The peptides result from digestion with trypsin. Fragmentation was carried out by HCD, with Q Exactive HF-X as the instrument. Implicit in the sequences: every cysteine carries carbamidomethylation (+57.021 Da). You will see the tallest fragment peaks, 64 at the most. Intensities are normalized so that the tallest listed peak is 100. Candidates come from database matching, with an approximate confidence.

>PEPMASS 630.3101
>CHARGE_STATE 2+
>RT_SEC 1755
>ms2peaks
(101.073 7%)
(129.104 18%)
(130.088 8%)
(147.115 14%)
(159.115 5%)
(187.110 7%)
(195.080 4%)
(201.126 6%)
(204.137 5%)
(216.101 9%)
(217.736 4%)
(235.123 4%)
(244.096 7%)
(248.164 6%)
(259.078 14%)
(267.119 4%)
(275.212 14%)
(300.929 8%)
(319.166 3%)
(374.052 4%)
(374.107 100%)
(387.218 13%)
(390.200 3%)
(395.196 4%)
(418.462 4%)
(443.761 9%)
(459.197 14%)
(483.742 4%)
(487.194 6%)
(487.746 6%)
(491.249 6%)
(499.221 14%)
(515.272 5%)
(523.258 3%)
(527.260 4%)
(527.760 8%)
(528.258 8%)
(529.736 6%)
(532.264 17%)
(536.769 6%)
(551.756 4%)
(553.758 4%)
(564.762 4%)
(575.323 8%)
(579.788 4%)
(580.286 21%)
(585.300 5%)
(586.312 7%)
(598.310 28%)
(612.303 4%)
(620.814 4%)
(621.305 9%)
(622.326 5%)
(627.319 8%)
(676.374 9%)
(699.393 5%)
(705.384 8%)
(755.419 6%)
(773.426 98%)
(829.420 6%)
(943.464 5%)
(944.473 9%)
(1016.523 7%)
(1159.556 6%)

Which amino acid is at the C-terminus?
Lysine, written K.

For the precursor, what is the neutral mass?
1258.606 Da; that is (m/z − 1.00728) times 2.

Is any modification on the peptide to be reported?
Reportable modification: yes; cyclisation to pyroglutamate on the N-terminus and oxidation on M2.

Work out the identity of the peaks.
101.073 = Imm-Q, 129.104 = y1-H2O, 130.088 = y1-NH3, 147.115 = y1, 195.080 = b2-CH4SO, 216.101 = QD-CO internal, 244.096 = QD internal, 259.078 = b2, 275.212 = y2, 374.107 = b3, 387.218 = y7²⁺, 443.761 = y8²⁺, 459.197 = a4, 487.194 = b4, 499.221 = PTGQD internal, 575.323 = y5, 598.310 = precursor-CH4SO²⁺, 621.305 = precursor-H2O²⁺, 627.319 = PTGQDK internal, 676.374 = y6, 755.419 = y7-H2O, 773.426 = y7

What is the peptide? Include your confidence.
(pyro)-QM(ox)DLPTGQDKK
Match confidence: confident, 99%

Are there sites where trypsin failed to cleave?
1 altogether: after K10.

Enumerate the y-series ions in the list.
y1, y2, y5, y6, y7 and y8.